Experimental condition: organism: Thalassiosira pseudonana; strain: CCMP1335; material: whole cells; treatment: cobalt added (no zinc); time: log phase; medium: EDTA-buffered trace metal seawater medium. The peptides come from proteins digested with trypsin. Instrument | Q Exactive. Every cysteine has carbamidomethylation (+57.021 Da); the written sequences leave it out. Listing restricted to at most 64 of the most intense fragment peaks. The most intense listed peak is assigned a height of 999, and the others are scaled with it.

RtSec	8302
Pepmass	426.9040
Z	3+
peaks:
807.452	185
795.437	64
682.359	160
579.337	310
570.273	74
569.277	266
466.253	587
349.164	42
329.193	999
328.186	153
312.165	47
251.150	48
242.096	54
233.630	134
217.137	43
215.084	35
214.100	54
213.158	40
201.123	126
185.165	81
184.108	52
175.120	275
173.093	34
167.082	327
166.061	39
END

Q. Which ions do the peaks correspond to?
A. {"175.120": "y1", "185.165": "IV-CO internal", "213.158": "IV internal", "233.630": "y4++", "242.096": "b2-H2O", "251.150": "IH internal", "312.165": "y3-NH3", "328.186": "IVD internal", "329.193": "y3", "466.253": "y4", "569.277": "b5-H2O", "579.337": "y5", "682.359": "b6-H2O", "795.437": "b7-H2O", "807.452": "y7"}

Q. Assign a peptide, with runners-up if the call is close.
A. QMIVDIIHPGR 99%